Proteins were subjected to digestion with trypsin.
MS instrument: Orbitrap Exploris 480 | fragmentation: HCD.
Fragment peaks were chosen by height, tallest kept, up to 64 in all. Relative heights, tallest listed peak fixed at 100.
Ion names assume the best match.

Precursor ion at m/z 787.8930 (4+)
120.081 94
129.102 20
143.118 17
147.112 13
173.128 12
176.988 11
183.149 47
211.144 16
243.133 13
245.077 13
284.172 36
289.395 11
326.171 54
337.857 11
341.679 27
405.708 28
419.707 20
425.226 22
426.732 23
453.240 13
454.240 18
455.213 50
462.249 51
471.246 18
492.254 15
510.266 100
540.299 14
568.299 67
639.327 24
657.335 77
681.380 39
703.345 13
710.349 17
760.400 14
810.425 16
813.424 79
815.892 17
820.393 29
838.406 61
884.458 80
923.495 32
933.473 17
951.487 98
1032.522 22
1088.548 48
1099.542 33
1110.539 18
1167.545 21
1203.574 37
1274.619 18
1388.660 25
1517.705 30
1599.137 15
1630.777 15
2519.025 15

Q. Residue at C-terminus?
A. Lysine, written K.

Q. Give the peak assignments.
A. 147.11: y_1 +K; 284.17: y_2 +H; 510.27: y_4 +PE; 657.34: y_5 +F; 813.42: y_7 +GV; 884.46: y_8 +A; 1088.55: y_10 +GF; 1203.57: y_11 +D; 1274.62: y_12 +A; 1388.66: y_13 +N; 1517.71: y_14 +E; 1630.78: y_15 +I; 815.89: y_15++; 1099.54: y_20++; 710.35: b_6; 838.41: b_8 +AG; 419.71: b_8++; 951.49: b_9 +L; 703.35: b_13++; 129.10: y_1-H2O; 492.25: y_4-H2O; 639.33: y_5-H2O; 820.39: b_8-H2O; 933.47: b_9-H2O; 923.50: a_9; 183.15: int. LP-CO; 211.14: int. LP; 243.13: int. EL; 245.08: int. DE; 326.17: int. PID; 455.21: int. PIDE; 471.25: int. IDEL; 568.30: int. PIDEL; 681.38: int. PIDELI; 120.08: F immonium

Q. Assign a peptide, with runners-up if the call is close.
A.
1. HKDESIAGLPIDELIENADGFAGVFPEHK (confidence 0.99)

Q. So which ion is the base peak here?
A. That's y_4 at m/z 510.266, in other words the last 4 residues (PEHK), charge 1+.